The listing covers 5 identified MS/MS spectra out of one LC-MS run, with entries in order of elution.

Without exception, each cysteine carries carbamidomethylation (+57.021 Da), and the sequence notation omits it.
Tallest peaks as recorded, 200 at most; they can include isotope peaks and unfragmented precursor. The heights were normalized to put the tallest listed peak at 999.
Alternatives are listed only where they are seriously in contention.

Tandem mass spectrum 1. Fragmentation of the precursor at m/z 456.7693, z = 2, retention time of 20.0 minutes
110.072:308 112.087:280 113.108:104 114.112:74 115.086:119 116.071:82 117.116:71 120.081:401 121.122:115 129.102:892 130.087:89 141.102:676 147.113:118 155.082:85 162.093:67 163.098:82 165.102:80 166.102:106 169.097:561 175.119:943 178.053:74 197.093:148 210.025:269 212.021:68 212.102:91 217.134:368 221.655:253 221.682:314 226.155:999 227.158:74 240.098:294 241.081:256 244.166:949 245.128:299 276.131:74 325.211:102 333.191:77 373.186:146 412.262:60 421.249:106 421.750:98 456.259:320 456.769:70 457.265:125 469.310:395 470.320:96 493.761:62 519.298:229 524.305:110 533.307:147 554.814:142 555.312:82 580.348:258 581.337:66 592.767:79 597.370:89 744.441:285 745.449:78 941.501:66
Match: APFQPKPK
Chance of being right: 99%
Mods: none
Explained intensity: 48%
Protein's organism: Homo sapiens
Residues the ladder does not order: P5-K6
Assignments: 226.155 is y2-H2O, 244.166 is y2, 129.102 is y1-H2O, 141.102 is a2, 169.097 is b2, 120.081 is immonium F, 469.310 is y4, 744.441 is y6, 580.348 is y5-NH3, 373.186 is internal PFQ, 147.113 is y1, 421.249 is y7^2+, 421.750 is y7^2+ iso1, 597.370 is y5, 130.087 is y1-NH3, 745.449 is y6 iso1, 227.158 is y2-H2O iso1, 456.769 is precursor^2+

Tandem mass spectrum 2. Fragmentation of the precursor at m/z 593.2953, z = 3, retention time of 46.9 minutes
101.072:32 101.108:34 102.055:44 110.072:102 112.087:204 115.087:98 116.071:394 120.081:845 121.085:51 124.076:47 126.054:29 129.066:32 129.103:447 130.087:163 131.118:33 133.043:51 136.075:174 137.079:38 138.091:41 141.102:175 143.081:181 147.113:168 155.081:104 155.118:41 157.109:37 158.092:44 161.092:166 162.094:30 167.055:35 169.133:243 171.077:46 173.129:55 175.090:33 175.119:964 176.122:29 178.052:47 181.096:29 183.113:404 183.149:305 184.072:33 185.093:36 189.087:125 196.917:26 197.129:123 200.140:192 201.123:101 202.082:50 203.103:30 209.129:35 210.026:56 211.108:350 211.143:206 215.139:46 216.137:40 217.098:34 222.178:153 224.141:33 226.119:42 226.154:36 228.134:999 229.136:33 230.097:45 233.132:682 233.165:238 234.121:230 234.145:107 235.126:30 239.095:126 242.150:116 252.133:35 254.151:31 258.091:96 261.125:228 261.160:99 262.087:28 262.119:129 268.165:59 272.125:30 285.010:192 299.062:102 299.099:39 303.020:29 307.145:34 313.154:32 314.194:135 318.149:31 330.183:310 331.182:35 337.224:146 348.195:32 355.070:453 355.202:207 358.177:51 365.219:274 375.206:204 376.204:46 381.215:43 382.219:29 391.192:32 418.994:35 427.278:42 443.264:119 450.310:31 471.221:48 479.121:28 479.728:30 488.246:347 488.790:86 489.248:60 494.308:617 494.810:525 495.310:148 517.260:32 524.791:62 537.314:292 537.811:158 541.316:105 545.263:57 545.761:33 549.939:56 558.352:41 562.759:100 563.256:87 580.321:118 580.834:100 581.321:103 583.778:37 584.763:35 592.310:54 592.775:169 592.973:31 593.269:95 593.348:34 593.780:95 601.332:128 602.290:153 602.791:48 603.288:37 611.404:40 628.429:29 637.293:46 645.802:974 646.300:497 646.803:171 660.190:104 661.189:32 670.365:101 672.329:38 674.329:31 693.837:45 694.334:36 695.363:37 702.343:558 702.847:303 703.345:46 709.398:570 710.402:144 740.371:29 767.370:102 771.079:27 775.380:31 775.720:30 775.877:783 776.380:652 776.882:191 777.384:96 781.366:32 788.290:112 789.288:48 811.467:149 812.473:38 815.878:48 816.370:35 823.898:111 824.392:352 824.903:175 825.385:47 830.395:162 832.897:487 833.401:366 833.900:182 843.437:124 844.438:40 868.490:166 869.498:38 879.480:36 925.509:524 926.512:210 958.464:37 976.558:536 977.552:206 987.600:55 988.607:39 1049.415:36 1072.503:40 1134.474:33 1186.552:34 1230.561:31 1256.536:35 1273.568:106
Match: INFLSNNQCENIRR
Chance of being right: 99%
Mods: only the fixed ones
Explained intensity: 41%
Protein's organism: Homo sapiens
Residues the ladder does not order: Q8-E10, N11-R13
Assignments: 228.134 is b2, 645.802 is y10^2+, 175.119 is y1, 120.081 is immonium F, 775.877 is y12^2+, 776.380 is y12^2+ iso1, 702.343 is y11^2+, 646.300 is y10^2+ iso1, 832.897 is y13^2+, 833.401 is y13^2+ iso1, 824.392 is y13-NH3^2+, 211.108 is b2-NH3, 488.246 is y7^2+, 702.847 is y11^2+ iso1, 375.206 is b3, 112.087 is immonium R-NH3, 200.140 is a2, 776.882 is y12^2+ iso2, 833.900 is y13^2+ iso2, 646.803 is y10^2+ iso2, 830.395 is y6-NH3, 602.290 is y9^2+, 314.194 is y2-NH3, 823.898 is y13-H2O^2+, 1273.568 is y10-NH3, 541.316 is y4-NH3, 767.370 is y12-NH3^2+, 670.365 is y5-NH3, 777.384 is y12^2+ iso3, 545.263 is y8^2+, 358.177 is b3-NH3, 121.085 is immonium F iso1, 133.043 is immonium C(cam), 602.791 is y9^2+ iso1, 637.293 is y10-NH3^2+, 703.345 is y11^2+ iso2, 693.837 is y11-NH3^2+, 158.092 is y1-NH3, 102.055 is immonium E, 427.278 is y3-NH3, 558.352 is y4, 1072.503 is y8-NH3, 672.329 is b6-NH3, 157.109 is y1-H2O, 603.288 is y9^2+ iso2, 958.464 is y7-NH3, 694.334 is y11-NH3^2+ iso1, 1186.552 is y9-NH3, 229.136 is b2 iso1, 545.761 is y8^2+ iso1, 101.072 is immonium Q, 479.728 is y7-NH3^2+, 176.122 is y1 iso1

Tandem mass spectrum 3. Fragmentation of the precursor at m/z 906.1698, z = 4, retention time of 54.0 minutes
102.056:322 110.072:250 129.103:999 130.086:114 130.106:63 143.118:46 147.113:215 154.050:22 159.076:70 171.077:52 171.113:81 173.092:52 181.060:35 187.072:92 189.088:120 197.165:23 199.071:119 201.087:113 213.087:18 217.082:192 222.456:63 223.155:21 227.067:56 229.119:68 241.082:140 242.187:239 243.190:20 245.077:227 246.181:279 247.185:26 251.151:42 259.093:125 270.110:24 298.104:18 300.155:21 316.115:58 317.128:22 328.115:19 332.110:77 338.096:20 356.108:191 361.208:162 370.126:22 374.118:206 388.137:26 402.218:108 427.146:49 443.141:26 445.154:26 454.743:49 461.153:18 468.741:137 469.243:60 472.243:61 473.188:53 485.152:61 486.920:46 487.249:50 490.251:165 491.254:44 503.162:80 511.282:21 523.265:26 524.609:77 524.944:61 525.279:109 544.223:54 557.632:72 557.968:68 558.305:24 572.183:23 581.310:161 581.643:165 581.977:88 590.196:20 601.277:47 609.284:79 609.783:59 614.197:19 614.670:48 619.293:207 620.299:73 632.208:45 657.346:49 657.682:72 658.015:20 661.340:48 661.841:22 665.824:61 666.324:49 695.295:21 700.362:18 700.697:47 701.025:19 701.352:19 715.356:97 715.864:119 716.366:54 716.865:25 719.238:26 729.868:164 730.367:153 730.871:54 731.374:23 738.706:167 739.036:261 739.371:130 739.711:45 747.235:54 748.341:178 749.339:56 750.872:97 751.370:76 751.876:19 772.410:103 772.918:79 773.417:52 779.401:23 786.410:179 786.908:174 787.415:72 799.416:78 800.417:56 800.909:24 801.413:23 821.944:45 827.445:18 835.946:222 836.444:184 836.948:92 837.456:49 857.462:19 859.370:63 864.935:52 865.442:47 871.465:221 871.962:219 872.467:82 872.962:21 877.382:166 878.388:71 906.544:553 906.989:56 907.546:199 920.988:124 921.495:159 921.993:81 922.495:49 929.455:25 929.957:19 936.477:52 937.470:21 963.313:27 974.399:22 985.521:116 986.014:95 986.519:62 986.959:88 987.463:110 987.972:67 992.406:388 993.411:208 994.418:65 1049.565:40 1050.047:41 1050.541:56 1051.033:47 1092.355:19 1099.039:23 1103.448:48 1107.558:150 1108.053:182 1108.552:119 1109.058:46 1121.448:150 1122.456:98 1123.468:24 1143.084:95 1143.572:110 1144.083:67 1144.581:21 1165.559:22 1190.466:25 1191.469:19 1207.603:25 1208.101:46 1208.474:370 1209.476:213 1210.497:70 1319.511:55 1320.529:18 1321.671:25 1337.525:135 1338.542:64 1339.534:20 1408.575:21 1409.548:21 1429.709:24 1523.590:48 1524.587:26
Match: LKCGSGPVHISGQHLVAVEEDAESEDEEEEDVK
Chance of being right: 99%
Mods: only the fixed ones
Explained intensity: 75%
Protein's organism: Homo sapiens
Residues the ladder does not order: L1-K2, G4-V8, S11-Q13, V18-E19
Assignments: 129.103 is y1-H2O, 992.406 is y8, 1208.474 is y10, 102.056 is immonium E, 246.181 is y2, 739.036 is b21^3+ iso1, 110.072 is immonium H, 242.187 is b2, 245.077 is internal ED, 835.946 is b16^2+, 871.465 is b17^2+, 871.962 is b17^2+ iso1, 147.113 is y1, 1209.476 is y10 iso1, 993.411 is y8 iso1, 619.293 is y5, 374.118 is internal EED, 217.082 is internal ES, 356.108 is internal EED-H2O, 836.444 is b16^2+ iso1, 1108.053 is b21^2+ iso1, 786.410 is b15^2+, 748.341 is y6, 786.908 is b15^2+ iso1, 738.706 is b21^3+, 877.382 is y7, 581.643 is b17^3+ iso1, 490.251 is y4, 729.868 is b14^2+, 361.208 is y3, 581.310 is b17^3+, 730.367 is b14^2+ iso1, 1107.558 is b21^2+, 1121.448 is y9, 241.082 is internal EE-H2O, 468.741 is b9^2+, 1337.525 is y11, 739.371 is b21^3+ iso2, 259.093 is internal EE, 189.088 is internal ES-CO, 1108.552 is b21^2+ iso2, 199.071 is internal ES-H2O, 985.521 is b19^2+, 130.086 is y1-NH3, 201.087 is internal AE, 525.279 is b10^2+, 402.218 is b3, 1122.456 is y9 iso1, 1143.084 is b22^2+, 986.014 is b19^2+ iso1, 836.948 is b16^2+ iso2, 187.072 is internal DA, 581.977 is b17^3+ iso2, 872.467 is b17^2+ iso2, 171.113 is internal VA, 503.162 is internal EDEE, 799.416 is b8, 332.110 is internal SED, 524.609 is b15^3+, 620.299 is y5 iso1, 787.415 is b15^2+ iso2, 657.682 is b19^3+ iso1, 557.632 is b16^3+, 878.388 is y7 iso1, 159.076 is internal DA-CO, 557.968 is b16^3+ iso1, 229.119 is internal VE, 994.418 is y8 iso2, 859.370 is y7-H2O, 130.106 is y1-H2O iso1, 986.519 is b19^2+ iso2, 472.243 is y4-H2O, 524.944 is b15^3+ iso1, 469.243 is b9^2+ iso1, 316.115 is internal EDA, 1050.541 is b20^2+ iso1, 749.339 is y6 iso1, 800.417 is b8 iso1, 227.067 is internal ED-H2O, 1319.511 is y11-H2O, 730.871 is b14^2+ iso2, 473.188 is internal VEED, 936.477 is b9, 173.092 is internal AE-CO, 837.456 is b16^2+ iso3, 657.346 is b19^3+, 1523.590 is y13, 1103.448 is y9-H2O, 661.340 is b13^2+, 1208.101 is b23^2+ iso1, 143.118 is internal VA-CO, 486.920 is b14^3+, 1109.058 is b21^2+ iso3, 739.711 is b21^3+ iso3, 491.254 is y4 iso1, 251.151 is internal HI, 1050.047 is b20^2+, 1049.565 is b10, 388.137 is internal EEE, 1524.587 is y13 iso1, 247.185 is y2 iso1, 1321.671 is b13, 1190.466 is y10-H2O, 1207.603 is b23^2+, 1123.468 is y9 iso2, 558.305 is b16^3+ iso2, 801.413 is b8 iso2, 731.374 is b14^2+ iso3, 1099.039 is b21-NH3^2+, 370.126 is internal EEE-H2O, 974.399 is y8-H2O, 661.841 is b13^2+ iso1, 223.155 is internal HI-CO, 1408.575 is y12, 872.962 is b17^2+ iso3, 300.155 is internal AVE, 658.015 is b19^3+ iso2, 243.190 is b2 iso1, 1191.469 is y10-H2O iso1, 700.362 is b20^3+, 461.153 is internal ESED, 298.104 is internal EDA-H2O

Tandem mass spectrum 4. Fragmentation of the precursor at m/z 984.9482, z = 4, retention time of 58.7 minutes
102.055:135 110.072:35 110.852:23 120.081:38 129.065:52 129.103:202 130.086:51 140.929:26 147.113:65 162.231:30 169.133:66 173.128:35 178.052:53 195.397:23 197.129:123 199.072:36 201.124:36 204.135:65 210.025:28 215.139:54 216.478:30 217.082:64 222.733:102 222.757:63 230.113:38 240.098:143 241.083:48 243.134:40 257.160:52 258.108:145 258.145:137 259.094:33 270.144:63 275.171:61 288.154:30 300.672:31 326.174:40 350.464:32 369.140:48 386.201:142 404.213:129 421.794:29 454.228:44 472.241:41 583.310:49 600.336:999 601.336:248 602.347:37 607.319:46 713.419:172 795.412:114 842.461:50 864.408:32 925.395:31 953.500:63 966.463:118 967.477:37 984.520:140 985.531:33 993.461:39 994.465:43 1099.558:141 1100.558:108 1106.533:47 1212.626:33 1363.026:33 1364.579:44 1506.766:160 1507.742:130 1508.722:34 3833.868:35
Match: LKN[Deamidated]GFPHPEPDCNPSEAASEESNSEIEQEIPVEQK
Chance of being right: 90%
Mods: deamidation on N3
Explained intensity: 67%
Protein's organism: Homo sapiens
Residues the ladder does not order: L1-H7, P8-I26, E27-Q28, P31-V32
Assignments: 600.336 is y5, 601.336 is y5 iso1, 129.103 is y1-H2O, 713.419 is y6, 258.108 is internal EQ, 240.098 is internal EQ-H2O, 386.201 is y3-H2O, 1099.558 is y9, 258.145 is y2-NH3, 102.055 is immonium E, 404.213 is y3, 197.129 is internal PV, 795.412 is b7, 1100.558 is y9 iso1, 169.133 is internal PV-CO, 147.113 is y1, 217.082 is internal SE, 953.500 is y8-NH3, 275.171 is y2, 215.139 is internal EI-CO, 257.160 is y2-H2O, 130.086 is y1-NH3, 842.461 is y7, 583.310 is y5-NH3, 241.083 is internal EE-H2O, 454.228 is internal PVEQ, 243.134 is internal EI, 230.113 is internal AAS, 120.081 is immonium F, 199.072 is internal SE-H2O, 110.072 is immonium H, 259.094 is internal EE, 300.672 is y5^2+

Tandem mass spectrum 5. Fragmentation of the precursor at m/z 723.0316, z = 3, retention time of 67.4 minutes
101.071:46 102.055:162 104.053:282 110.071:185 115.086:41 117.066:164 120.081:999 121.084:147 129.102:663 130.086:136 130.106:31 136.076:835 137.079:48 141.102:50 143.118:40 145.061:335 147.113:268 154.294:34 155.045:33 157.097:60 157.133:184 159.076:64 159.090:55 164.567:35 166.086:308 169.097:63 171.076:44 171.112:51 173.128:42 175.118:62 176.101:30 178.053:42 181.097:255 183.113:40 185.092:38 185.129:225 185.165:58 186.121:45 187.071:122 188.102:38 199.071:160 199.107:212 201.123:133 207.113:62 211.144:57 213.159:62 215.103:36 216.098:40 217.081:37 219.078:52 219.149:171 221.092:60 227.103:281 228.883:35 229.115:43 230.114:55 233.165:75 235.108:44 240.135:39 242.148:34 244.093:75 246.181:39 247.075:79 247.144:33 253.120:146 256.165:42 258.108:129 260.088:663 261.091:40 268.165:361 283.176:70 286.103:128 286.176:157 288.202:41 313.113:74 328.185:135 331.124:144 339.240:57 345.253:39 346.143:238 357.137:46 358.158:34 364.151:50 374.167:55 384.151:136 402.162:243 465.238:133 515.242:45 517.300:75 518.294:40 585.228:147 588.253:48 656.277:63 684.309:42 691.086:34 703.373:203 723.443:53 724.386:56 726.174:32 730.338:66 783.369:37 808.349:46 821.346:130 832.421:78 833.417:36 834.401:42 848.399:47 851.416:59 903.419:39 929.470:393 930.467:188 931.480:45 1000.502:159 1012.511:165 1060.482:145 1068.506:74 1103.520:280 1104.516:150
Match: FLKENSEYGVAPEWGDVVK
Chance of being right: 99%
Mods: none
Explained intensity: 40%
Protein's organism: Homo sapiens
Residues the ladder does not order: F1-E4, N5-E7, Y8-G9, G15-D16
Assignments: 120.081 is immonium F, 136.076 is immonium Y, 129.102 is y1-H2O, 929.470 is y8, 268.165 is internal VAP, 147.113 is y1, 703.373 is y6, 930.467 is y8 iso1, 102.055 is immonium E, 1000.502 is y9, 121.084 is immonium F iso1, 585.228 is internal PEWGD, 331.124 is internal ENS, 130.086 is y1-NH3, 465.238 is y8^2+, 832.421 is y7, 517.300 is y5, 233.165 is a2, 313.113 is internal ENS-H2O, 1068.506 is b9, 159.090 is immonium W, 137.079 is immonium Y iso1, 848.399 is b7, 173.128 is y3^2+, 518.294 is b4, 903.419 is b16-NH3^2+, 345.253 is y3, 246.181 is y2, 833.417 is y7 iso1, 130.106 is y1-H2O iso1

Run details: The sample is from Homo sapiens. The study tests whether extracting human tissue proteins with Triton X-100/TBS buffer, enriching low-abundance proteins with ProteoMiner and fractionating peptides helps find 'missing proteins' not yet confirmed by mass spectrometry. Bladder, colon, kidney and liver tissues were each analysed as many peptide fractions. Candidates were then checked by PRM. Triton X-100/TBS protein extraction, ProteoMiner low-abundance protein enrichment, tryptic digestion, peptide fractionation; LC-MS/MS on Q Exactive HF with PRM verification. The digesting enzyme was trypsin. Fragmentation: HCD.